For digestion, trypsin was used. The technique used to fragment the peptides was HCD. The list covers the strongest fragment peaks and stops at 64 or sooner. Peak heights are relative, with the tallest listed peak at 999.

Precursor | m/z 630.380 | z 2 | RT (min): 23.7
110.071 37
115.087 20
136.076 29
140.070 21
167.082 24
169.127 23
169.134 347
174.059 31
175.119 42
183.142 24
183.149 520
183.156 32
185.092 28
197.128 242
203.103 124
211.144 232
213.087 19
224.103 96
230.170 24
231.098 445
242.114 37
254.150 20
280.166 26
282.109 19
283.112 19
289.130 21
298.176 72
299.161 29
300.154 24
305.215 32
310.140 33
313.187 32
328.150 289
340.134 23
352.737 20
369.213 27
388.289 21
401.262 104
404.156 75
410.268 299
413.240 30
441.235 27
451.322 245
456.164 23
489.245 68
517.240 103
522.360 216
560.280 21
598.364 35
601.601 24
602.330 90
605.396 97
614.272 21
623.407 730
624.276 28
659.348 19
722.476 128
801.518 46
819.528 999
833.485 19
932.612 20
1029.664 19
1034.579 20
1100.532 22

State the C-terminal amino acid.
K = lysine.

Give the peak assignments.
169.134 int(PV-CO)
183.149 int(PI-CO)
197.128 int(PV)
203.103 a2
211.144 int(PI)
213.087 b2-H2O
231.098 b2
280.166 int(PVT-H2O)
298.176 int(PVT)
300.154 a3
305.215 cleaved tag
310.140 b3-H2O
328.150 b3
352.737 y4-H2O++
369.213 int(PVTA)
401.262 y5-H2O++
410.268 y5++
413.240 a4
441.235 b4
451.322 y1
522.360 y2
605.396 y3-H2O
623.407 y3
722.476 y4
801.518 y5-H2O
819.528 y5
932.612 y6
1029.664 y7

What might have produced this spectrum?
TEPIPVTAK[+304.2071]
Certainty: 99%

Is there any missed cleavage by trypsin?
It has none.

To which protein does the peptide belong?
Mitochondrial peptide methionine sulfoxide reductase (Msra, Q9D6Y7), residues 39 to 47.

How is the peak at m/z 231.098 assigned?
m/z 231.098 is b2: the first 2 residues (TE), charge 1+.

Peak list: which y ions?
y1, y2, y3, y4, y5, y6 and y7.